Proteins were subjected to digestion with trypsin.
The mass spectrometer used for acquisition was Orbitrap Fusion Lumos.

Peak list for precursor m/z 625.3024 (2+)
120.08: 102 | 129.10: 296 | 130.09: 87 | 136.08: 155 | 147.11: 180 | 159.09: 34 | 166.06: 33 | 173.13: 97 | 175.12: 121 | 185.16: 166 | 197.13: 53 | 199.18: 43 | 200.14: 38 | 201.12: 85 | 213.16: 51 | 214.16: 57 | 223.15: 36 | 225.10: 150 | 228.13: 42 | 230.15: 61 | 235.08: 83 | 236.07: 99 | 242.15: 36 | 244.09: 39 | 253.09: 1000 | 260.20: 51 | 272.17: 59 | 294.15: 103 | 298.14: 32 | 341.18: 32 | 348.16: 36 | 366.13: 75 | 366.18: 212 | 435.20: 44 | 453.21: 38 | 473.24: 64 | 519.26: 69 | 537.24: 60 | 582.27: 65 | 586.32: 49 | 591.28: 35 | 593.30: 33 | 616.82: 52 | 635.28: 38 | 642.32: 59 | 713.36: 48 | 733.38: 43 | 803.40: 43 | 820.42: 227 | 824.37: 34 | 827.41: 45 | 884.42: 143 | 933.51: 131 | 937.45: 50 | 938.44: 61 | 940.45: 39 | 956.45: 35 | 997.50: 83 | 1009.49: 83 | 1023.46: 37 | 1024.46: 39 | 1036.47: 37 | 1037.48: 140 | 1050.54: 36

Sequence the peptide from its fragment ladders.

The uncharged mass of the precursor at m/z 625.3024 (2+) is 1248.590 Da.

y series read C-terminus first; origin at water plus a proton (19.018):
y1 147.11: +128.09 = K
y2 294.15: +147.04 = M(+15.99)
y4 537.24: +243.09 = a gap that could be D + Q, or E + N, or G + W
y? 884.42: +347.18 = residues left unassigned
y? 997.50: +113.08 = L/I
Beyond the last y ion, up to the whole peptide (MH+): 252.10 = a gap that could be D + H

b ladder, starting at 1.007 for a proton, read from the N-terminus:
b2 253.09: +252.08 = a gap that could be D + H
b3 366.18: +113.09 = L/I
b4 453.21: +87.03 = S
b6 713.36: +260.15 = a gap that could be F + L/I
b7 827.41: +114.05 = N
b8 956.45: +129.04 = E
The gap from the last b ion to the whole peptide (MH+, less water) is 275.14, which corresponds to a gap that could be F + Q, or K + M(+15.99)

Partial sequence: {252.08}LS{260.15}NEM(ox)K. L stands for leucine or isoleucine, which have the same mass.

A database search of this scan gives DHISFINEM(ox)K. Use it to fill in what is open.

DH weighs 252.086, for the gap of 252.08.
FI weighs 260.152, for the gap of 260.15.
The peptide's calculated mass is 1248.581 Da.

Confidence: 0.90
Interpreted peaks: 120.08 -> F immonium; 129.10 -> y1-H2O; 130.09 -> y1-NH3; 147.11 -> y1; 173.13 -> internal IS-CO; 200.14 -> internal IN-CO; 201.12 -> internal IS; 225.10 -> a2; 228.13 -> internal IN; 230.15 -> y2-CH4SO; 235.08 -> b2-H2O; 244.09 -> internal NE; 253.09 -> b2; 294.15 -> y2; 348.16 -> b3-H2O; 366.18 -> b3; 435.20 -> b4-H2O; 453.21 -> b4; 473.24 -> y4-CH4SO; 537.24 -> y4; 582.27 -> b5-H2O; 593.30 -> precursor-CH4SO(2+); 713.36 -> b6; 820.42 -> y7-CH4SO; 827.41 -> b7; 884.42 -> y7; 933.51 -> y8-CH4SO; 938.44 -> b8-H2O; 956.45 -> b8; 997.50 -> y8